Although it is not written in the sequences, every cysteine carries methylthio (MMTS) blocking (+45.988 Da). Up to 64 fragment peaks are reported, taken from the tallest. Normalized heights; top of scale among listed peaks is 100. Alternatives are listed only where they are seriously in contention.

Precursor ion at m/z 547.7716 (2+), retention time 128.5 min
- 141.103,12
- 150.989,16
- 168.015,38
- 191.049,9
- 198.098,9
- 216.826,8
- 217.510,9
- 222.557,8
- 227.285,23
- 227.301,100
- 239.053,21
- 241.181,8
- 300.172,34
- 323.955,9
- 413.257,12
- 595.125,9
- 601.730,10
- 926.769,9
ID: LWLVSSGLAC, 0.85; alternatively another sequence or form, 0.15
Mods: only the fixed ones
Calculated monoisotopic mass: 1093.5300 Da
Explained intensity: 31%
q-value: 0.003
Order not fixed by the main ion series: L1-W2, V4-L8
Fragment matches:
m/z 168.015: y1
m/z 239.053: y2
m/z 300.172: b2
m/z 413.257: b3

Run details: Organism(s): Arabidopsis thaliana. Sample details: strain: Col-0; material: seedlings, 7-day-old; extract: streptavidin pull-down of biotinylated proteins, on-bead trypsin digest. Peptides were generated by digestion with trypsin. Which instrument and fragmentation? Orbitrap Exploris 480 and HCD.